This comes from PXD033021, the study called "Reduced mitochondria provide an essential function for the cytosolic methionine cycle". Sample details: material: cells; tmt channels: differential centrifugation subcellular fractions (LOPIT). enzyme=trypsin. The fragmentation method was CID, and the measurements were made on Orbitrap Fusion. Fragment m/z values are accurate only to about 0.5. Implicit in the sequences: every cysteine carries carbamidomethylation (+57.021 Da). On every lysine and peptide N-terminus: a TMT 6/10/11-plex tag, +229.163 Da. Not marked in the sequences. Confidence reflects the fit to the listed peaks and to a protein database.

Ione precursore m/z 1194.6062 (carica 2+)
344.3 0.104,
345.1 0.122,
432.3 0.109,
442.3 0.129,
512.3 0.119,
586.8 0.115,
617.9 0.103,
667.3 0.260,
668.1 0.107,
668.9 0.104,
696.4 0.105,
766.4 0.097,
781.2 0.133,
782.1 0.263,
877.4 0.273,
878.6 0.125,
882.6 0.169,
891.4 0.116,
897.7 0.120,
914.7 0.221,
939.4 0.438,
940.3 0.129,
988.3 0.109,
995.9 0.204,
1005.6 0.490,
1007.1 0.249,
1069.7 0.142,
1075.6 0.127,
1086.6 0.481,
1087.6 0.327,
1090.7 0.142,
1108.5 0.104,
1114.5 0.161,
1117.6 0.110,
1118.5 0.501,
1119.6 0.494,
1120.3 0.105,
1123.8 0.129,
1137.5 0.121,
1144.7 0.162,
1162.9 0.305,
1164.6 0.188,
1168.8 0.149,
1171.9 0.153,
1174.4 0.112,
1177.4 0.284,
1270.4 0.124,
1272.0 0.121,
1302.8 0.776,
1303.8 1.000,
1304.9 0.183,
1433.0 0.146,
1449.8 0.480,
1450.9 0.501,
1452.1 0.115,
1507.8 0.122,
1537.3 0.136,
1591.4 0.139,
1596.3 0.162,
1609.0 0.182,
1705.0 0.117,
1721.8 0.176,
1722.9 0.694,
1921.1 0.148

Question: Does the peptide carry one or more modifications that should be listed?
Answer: No, there is none to report.

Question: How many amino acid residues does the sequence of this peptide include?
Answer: Peptide length = 20 residues.

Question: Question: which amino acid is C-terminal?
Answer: Histidine (H)

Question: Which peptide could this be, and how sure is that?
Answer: DSPYGQQLAIFGTNPTEIAH
Chance of being right: 0.99
Could also be: nothing close

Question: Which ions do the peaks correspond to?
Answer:
- 345.1: b1
- 432.3: b2
- 667.3: y6
- 668.1: y6 isotope
- 781.2: y7
- 877.4: b6
- 882.6: y8
- 939.4: y9
- 940.3: y9 isotope
- 988.3: b7-NH3
- 1005.6: b7
- 1086.6: y10
- 1087.6: y10 isotope
- 1090.7: a8
- 1118.5: b8
- 1302.8: b10
- 1449.8: b11
- 1450.9: b11 isotope
- 1705.0: b14-NH3
- 1721.8: b14

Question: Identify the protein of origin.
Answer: Succinate-semialdehyde dehydrogenase, mitochondrial (PAPYR_1330, A0ABQ8UZC9), residues 466 to 485; number of other genes with the same peptide: 1.

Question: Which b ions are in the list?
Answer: b1, b2, b6, b7, b8, b10, b11 and b14.

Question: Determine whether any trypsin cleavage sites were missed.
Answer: None were missed.